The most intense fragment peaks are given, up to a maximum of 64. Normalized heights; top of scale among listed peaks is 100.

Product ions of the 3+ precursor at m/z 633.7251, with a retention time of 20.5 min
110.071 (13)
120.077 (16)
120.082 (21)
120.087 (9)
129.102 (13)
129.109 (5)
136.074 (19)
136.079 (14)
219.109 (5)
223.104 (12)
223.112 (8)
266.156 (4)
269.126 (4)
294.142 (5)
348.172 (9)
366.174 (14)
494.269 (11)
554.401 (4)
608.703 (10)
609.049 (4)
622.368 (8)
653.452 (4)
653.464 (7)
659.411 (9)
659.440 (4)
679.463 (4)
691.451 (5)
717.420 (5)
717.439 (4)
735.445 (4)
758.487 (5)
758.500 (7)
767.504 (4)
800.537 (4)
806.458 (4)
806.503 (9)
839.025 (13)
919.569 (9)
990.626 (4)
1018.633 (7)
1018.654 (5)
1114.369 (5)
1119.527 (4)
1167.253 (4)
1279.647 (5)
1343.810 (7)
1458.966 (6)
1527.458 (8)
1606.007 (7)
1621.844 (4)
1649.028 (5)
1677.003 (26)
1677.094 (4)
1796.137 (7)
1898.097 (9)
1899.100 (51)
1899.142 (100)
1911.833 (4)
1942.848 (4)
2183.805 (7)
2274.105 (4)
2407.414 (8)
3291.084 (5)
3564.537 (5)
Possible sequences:
1) DIHKKIALVKKLAFAFG	99%
Formula: C92H151N23O20
Monoisotopic mass: 1898.1506 Da
Error: +1.5 ppm
Matched intensity: 37%
From protein: Dystroglycan 1 (DAG1, Q14118)
Residues: 622-638
Organism: Homo sapiens
Observed mass: 1898.153 Da
Matched peaks: 223.104 y(2), 294.142 y(3), 366.174 b(3), 494.269 b(4), 622.368 b(5), 735.445 b(6), 919.569 b(8), 1018.633 b(9), 1606.007 b(14), 839.025 b(15)++, 717.439 b(6)-H2O, 1899.142 p, 110.071 Imm-H, 120.082 Imm-F

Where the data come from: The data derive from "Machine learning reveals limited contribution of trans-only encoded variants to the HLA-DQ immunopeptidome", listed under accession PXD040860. The biological material was derived from Homo sapiens. The sample: run type: fraction series; strain: IHW09061; material: HLA-homozygous B lymphoblastoid cells; medium: RPMI with 15% fetal bovine serum and sodium pyruvate; extract: HLA-DQ-bound peptides (SPVL3 antibody affinity eluate); fraction: RP-HPLC fraction 24. No digest: the peptides were measured without adding a protease. Which instrument? TripleTOF 5600.